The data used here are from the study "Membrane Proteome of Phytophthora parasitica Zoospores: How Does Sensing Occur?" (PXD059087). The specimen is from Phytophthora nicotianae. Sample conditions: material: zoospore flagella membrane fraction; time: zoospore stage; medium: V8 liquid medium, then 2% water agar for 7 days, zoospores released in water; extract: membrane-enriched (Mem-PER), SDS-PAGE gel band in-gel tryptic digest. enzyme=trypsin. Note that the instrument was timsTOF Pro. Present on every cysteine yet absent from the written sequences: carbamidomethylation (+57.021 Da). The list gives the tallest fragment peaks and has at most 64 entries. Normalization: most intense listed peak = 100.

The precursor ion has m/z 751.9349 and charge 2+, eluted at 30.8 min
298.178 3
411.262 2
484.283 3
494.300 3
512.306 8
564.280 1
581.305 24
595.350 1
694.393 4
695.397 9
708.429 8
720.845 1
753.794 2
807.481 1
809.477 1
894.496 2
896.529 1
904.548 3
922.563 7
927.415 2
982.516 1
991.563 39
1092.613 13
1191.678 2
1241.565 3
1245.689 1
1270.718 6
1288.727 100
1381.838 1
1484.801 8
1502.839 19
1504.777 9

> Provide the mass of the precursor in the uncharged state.
1501.855 Da, the result of (m/z minus 1.00728) times 2.

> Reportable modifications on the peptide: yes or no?
Modifications to report: none.

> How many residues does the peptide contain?
14 residues.

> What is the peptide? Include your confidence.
{"LTPVTPSLLPPPDR": 0.99}

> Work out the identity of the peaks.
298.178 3 internal TPV
411.262 2 b4
484.283 3 ?
494.300 3 b5-H2O
512.306 8 b5
564.280 1 y5-NH3
581.305 24 y5
595.350 1 internal PVTPSL
694.393 4 y6
695.397 9 y13++
708.429 8 ?
720.845 1 ?
753.794 2 ?
807.481 1 y7
809.477 1 b8
894.496 2 y8
896.529 1 ?
904.548 3 b9-H2O
922.563 7 b9
927.415 2 ?
982.516 1 ?
991.563 39 y9
1092.613 13 y10
1191.678 2 y11
1241.565 3 ?
1245.689 1 ?
1270.718 6 y12-H2O
1288.727 100 y12
1381.838 1 ?
1484.801 8 ?
1502.839 19 ?
1504.777 9 ?

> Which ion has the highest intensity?
Peak at m/z 1288.727, assigned y12: the last 12 residues (PVTPSLLPPPDR), charge 1+.

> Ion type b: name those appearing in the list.
b4, b5, b8 and b9.

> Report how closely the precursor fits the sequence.
Calculated m/z 751.9325 implies an error of +3.2 ppm.

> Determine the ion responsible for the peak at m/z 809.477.
m/z 809.477 corresponds to b8, i.e. the first 8 residues (LTPVTPSL), charge 1+.